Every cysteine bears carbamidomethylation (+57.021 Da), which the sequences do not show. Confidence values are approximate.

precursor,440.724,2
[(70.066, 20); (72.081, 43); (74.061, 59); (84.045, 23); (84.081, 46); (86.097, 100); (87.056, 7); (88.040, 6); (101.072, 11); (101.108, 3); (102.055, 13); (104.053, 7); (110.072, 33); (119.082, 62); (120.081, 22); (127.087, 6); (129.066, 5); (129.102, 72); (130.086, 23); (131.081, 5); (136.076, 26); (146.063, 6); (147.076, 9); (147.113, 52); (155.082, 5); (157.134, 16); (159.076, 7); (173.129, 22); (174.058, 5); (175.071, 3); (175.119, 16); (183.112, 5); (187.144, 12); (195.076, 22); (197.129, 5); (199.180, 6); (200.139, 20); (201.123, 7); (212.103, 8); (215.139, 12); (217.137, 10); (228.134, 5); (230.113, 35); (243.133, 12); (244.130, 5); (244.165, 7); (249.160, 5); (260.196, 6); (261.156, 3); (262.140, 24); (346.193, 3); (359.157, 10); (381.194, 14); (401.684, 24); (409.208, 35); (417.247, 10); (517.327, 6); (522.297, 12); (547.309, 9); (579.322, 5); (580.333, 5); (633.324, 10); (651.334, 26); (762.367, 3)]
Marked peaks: [(147.113, "y1 +K"), (262.140, "y2 +D"), (409.208, "y3 +F"), (522.297, "y4 +I"), (651.334, "y5 +E"), (230.113, "b2 +TQ"), (359.157, "b3 +E"), (129.102, "y1-H2O"), (130.086, "y1-NH3"), (244.130, "y2-H2O"), (633.324, "y5-H2O"), (762.367, "y6-NH3"), (381.194, "y6-H2O++"), (212.103, "b2-H2O"), (74.061, "a1"), (84.045, "immonium E-H2O"), (84.081, "immonium K-NH3"), (86.097, "immonium L/I"), (88.040, "immonium D"), (101.072, "immonium Q"), (101.108, "immonium K"), (102.055, "immonium E"), (120.081, "immonium F")]
Plausible peptides:
#1 TQEIFDK (99%)
Modified residues: none; Chemical formula: C39H61N9O14; Calculated monoisotopic mass: 879.4338 Da; Matched intensity: 55%; Bond coverage: 5 of 6; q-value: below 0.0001; Source protein: NADH dehydrogenase [ubiquinone] 1 alpha subcomplex subunit 8 (A0A7M6UM80); Organism: Nasonia vitripennis; Order not shown by the fragments: T1-Q2

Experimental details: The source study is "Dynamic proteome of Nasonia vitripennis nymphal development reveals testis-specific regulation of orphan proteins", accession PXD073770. Taxonomy: Nasonia vitripennis. Proteins were subjected to digestion with trypsin. The experiment used Q Exactive HF as its mass spectrometer.